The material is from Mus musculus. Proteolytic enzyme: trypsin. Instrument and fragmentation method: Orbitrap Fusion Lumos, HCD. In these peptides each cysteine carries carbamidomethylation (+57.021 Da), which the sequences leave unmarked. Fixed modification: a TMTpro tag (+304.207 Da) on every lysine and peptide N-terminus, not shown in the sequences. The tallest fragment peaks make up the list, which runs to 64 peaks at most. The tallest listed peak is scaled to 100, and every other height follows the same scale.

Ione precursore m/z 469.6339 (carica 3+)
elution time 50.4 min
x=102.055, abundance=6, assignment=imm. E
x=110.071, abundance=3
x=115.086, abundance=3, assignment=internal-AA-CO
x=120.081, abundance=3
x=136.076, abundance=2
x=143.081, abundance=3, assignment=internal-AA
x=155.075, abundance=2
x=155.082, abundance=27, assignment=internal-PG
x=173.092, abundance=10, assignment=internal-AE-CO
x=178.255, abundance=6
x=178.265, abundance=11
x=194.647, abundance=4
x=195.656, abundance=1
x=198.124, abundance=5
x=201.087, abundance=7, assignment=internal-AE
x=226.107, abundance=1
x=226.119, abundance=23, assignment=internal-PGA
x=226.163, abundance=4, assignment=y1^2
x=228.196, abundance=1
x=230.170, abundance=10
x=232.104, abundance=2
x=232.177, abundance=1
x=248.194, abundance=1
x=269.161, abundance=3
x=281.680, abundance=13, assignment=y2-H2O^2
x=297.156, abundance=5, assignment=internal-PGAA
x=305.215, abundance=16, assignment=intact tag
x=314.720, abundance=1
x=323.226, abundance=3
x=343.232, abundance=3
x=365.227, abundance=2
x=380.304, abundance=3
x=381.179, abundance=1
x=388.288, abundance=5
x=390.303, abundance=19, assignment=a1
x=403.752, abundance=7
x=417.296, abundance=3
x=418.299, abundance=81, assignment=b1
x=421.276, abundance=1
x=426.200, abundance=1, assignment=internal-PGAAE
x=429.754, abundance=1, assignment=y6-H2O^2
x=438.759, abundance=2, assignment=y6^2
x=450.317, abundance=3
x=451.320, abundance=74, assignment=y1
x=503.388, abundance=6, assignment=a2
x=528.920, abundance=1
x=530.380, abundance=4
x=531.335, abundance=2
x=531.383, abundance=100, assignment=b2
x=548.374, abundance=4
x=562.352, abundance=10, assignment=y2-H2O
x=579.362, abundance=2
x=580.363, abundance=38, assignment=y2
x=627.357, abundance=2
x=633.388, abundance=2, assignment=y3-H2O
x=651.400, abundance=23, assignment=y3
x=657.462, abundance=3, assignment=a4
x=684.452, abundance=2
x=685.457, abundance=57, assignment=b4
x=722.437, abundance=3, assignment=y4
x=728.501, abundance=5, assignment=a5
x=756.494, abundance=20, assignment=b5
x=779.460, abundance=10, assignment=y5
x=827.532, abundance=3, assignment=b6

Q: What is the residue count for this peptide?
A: Peptide length = 8 residues.

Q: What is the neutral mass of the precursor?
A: M = (m/z − 1.00728) × 3 = 1405.880 Da.

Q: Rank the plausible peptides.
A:
* IIPGAAEK 99%

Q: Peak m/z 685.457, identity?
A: The ion b4 accounts for m/z 685.457: the first 4 residues (IIPG), charge 1+.

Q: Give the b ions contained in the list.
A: b1, b2, b4, b5 and b6.

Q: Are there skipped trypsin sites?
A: No site was missed.